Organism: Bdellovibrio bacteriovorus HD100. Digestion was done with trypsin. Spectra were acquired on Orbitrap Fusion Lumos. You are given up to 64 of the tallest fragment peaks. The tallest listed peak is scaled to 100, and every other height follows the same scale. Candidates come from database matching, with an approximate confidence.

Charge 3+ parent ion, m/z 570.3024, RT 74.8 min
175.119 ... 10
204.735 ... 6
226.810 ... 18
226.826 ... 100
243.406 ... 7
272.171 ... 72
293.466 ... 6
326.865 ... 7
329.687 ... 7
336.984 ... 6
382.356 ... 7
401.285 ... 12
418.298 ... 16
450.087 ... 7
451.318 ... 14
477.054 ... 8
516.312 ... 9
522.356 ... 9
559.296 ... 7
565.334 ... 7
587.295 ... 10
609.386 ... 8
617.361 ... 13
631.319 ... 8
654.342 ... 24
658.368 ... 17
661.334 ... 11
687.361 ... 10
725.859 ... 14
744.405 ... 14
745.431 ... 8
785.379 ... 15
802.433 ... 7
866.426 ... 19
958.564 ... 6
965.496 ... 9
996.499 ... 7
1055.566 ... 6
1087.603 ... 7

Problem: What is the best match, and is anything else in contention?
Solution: {"[TMTpro]-LM[Oxidation]EDGVLMIDPR": "99%"}

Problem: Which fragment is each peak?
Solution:
y1 175.119
y2 272.171
b1 418.298
b2 565.334
y5 631.319
y6 744.405
b5 866.426
b6 965.496

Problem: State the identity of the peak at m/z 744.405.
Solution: m/z 744.405 is labelled y6, which refers to the last 6 residues (LMIDPR), charge 1+.

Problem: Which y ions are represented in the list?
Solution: y1, y2, y5 and y6.

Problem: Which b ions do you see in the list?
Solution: b1, b2, b5 and b6.